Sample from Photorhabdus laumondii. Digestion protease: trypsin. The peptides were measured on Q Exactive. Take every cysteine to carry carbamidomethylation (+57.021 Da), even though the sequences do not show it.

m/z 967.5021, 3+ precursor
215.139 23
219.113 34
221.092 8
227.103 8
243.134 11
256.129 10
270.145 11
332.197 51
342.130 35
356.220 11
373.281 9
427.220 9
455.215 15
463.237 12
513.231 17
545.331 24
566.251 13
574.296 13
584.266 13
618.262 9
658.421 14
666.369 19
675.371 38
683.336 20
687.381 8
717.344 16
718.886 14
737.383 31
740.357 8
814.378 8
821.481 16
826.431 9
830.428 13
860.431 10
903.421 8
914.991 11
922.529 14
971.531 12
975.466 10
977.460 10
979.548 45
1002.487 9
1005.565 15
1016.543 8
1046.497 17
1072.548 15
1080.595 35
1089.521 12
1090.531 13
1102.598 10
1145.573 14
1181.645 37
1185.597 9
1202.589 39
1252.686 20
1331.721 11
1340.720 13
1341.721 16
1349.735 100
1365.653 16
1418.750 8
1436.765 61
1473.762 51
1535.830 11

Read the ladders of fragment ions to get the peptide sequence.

Charge 3+ and m/z 967.5021 put the neutral mass of the precursor at 2899.484 Da.

y series, C-terminal residue first, counted from water plus a proton (19.018):
y ion 373.281: +354.263 = a stretch that the mass alone does not identify
y ion 545.331: +172.050 = a gap (could be D + G, in either order)
y ion 658.421: +113.090 = L/I
y ion 821.481: +163.060 = Y
y ion 922.529: +101.048 = T
y ion 979.548: +57.019 = G
y ion 1080.595: +101.047 = T
y ion 1181.645: +101.050 = T
y ion 1252.686: +71.041 = A
y ion 1349.735: +97.049 = P
y ion 1436.765: +87.030 = S
y ion 1535.830: +99.065 = V
From the final y ion to the full peptide (MH+): 1364.66 = a stretch that the mass alone does not identify

b series | from N-terminus | start H+ (1.007):
b2 219.113: +218.106 = a gap (could be A + F, in either order)
b3 332.197: +113.084 = L/I
b4 463.237: +131.040 = M
b ion 860.431: +397.194 = a stretch that the mass alone does not identify
b ion 975.466: +115.035 = D
b ion 1046.497: +71.031 = A
b ion 1145.573: +99.076 = V
b ion 1202.589: +57.016 = G
b ion 1365.653: +163.064 = Y

Reading, N- to C-terminus: [218.106 Da]LM[397.194 Da]DAVGYVSPATTGTYL[172.050 Da][354.263 Da] (unresolved stretches are given as masses). L stands for leucine or isoleucine, which have the same mass.

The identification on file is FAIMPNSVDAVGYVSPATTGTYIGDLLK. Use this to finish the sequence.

- FA: calculated 218.106, observed 218.106
- PNSV: calculated 397.196, observed 397.194
- GD: calculated 172.048, observed 172.050
- LLK: calculated 354.263, observed 354.263
The whole peptide comes to 2899.468 Da, against 2899.484 measured.

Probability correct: 0.99
Annotation: b2+ at 219.113 | int GY at 221.092 | int SPA at 256.129 | int PAT at 270.145 | b3+ at 332.197 | y3+ at 373.281 | b4+ at 463.237 | int PNSVD at 513.231 | y5+ at 545.331 | y6+ at 658.421 | y13-H2O++ at 666.369 | y13++ at 675.371 | y14++ at 718.886 | y7+ at 821.481 | b8+ at 860.431 | y8+ at 922.529 | b9+ at 975.466 | y9+ at 979.548 | b10+ at 1046.497 | y10+ at 1080.595 | b11+ at 1145.573 | y11+ at 1181.645 | b12+ at 1202.589 | y12+ at 1252.686 | y13-H2O+ at 1331.721 | y13+ at 1349.735 | b13+ at 1365.653 | y14-H2O+ at 1418.750 | y14+ at 1436.765 | y15+ at 1535.830
Likely interfering peptide: ELPEDIYVIIEIPANADPIKYEIDK (3+, m/z 967.51): b2+ at 243.134 | b5+ at 584.266 | y8+ at 1005.565 | b9+ at 1072.548 | y13+ at 1473.762